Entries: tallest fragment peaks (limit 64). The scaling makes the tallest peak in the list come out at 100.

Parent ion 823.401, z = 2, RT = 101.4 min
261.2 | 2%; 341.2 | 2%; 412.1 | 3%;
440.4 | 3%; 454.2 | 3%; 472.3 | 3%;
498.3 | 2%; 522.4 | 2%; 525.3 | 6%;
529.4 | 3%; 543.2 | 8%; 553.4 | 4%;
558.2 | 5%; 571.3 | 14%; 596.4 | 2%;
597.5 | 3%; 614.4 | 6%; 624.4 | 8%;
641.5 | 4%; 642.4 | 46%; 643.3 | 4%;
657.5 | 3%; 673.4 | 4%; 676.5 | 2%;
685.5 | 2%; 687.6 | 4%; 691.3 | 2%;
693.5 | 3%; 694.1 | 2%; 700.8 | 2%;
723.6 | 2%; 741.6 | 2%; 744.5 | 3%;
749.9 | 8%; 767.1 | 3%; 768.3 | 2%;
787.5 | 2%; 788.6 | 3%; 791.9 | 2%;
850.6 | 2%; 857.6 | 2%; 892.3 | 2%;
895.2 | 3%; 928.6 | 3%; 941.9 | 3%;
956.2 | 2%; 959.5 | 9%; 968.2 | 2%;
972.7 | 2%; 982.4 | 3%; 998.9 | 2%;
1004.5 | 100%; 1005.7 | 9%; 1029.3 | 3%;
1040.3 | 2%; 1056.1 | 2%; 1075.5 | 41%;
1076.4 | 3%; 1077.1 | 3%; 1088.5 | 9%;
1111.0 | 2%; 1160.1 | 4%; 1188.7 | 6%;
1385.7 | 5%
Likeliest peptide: VSDGVIAPGYEPEALE (90%)
Calculated mass: 1644.7883 Da; Bond coverage: 6 of 15; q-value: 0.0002; Neutral mass: 1644.787 Da
Identified fragments:
261.2: y2
341.2: b4-H2O
440.4: b5-H2O
553.4: b6-H2O
558.2: y5
571.3: b6
614.4: a7
624.4: b7-H2O
642.4: b7
643.3: b7 M+1
959.5: b10
1004.5: y9
1075.5: y10
1076.4: y10 M+1
1088.5: b11
1188.7: y11
1385.7: b14

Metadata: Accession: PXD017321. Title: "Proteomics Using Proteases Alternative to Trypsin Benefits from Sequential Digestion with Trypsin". This one is from Schizosaccharomyces pombe OY26. Conditions of this sample: strain: oy26; material: whole cell lysate; extract: in-gel digest with GluC. Enzymatic digestion was performed using Glu-C. Spectra from LTQ Orbitrap Elite, fragmentation method CID. Low-resolution MS/MS; allow 0.5 m/z on fragment masses.